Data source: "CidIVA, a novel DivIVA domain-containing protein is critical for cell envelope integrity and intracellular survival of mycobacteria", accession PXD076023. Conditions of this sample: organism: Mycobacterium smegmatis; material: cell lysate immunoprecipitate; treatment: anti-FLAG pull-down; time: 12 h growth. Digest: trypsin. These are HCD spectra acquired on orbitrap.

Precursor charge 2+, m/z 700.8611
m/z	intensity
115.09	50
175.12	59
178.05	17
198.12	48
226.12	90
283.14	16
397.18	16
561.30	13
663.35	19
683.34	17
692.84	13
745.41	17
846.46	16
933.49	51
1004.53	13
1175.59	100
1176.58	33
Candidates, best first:
1) PQGNASTALGITDR 0.99
PTMs: none | Explained intensity: 75% | Order not fixed by the main ion series: P1-Q2, A8-L9, G10-D13
Ion assignments:
115.09	50	unassigned
175.12	59	y1
178.05	17	unassigned
198.12	48	a2
226.12	90	b2
283.14	16	b3
397.18	16	b4
561.30	13	y5
663.35	19	unassigned
683.34	17	unassigned
692.84	13	unassigned
745.41	17	y7
846.46	16	y8
933.49	51	y9
1004.53	13	y10
1175.59	100	y12
1176.58	33	unassigned